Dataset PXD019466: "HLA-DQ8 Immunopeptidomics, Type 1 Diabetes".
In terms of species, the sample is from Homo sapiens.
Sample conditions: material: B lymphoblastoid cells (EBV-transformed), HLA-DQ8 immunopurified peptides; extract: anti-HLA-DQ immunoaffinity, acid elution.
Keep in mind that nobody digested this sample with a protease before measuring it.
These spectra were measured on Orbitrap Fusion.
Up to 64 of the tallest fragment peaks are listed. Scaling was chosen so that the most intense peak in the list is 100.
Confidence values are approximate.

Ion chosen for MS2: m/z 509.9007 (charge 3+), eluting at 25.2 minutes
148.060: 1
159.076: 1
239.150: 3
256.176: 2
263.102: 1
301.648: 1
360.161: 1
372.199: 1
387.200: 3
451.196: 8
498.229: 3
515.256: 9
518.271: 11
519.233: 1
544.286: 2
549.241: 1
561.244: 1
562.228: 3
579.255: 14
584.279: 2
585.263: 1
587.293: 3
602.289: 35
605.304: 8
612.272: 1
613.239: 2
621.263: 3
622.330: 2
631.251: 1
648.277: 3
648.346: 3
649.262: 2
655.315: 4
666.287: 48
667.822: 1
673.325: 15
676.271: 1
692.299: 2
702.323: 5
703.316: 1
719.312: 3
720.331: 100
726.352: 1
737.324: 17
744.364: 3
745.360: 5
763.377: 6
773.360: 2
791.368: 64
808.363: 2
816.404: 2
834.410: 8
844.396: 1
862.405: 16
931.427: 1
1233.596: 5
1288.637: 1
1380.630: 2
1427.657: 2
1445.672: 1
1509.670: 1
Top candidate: VRFDSDAASQRM[Oxidation]E (99%)
Chemical formula: C61H98N20O24S
Calculated mass: 1526.6784 Da
Cleavages seen: 10 of 12
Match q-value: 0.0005
Protein: HLA class I histocompatibility antigen, A alpha chain (HLA-A, P04439)
Protein positions: 58-70
Observed mass: 1526.680 Da
Order taken from the database: V1-R2, F3-D4
What each peak is:
720.331 → b6
791.368 → b7
666.287 → y5
602.289 → y5-CH4SO
737.324 → y6
862.405 → b8
673.325 → y6-CH4SO
579.255 → y4
518.271 → b4
515.256 → y4-CH4SO
834.410 → a8
605.304 → b5
451.196 → y3
763.377 → a7
702.323 → b6-H2O
1233.596 → b11
719.312 → y6-H2O
387.200 → y3-CH4SO
239.150 → b2-NH3
587.293 → b5-H2O
648.277 → y5-H2O
744.364 → y7-CH4SO
562.228 → y4-NH3
808.363 → y7
649.262 → y5-NH3
1380.630 → b12
256.176 → b2
773.360 → b7-H2O
931.427 → b9-H2O
148.060 → y1
844.396 → b8-H2O
372.199 → SQR internal
159.076 → AS internal
561.244 → y4-H2O
360.161 → y6-H2O^2
519.233 → SQRM[Oxidation] internal
263.102 → FD internal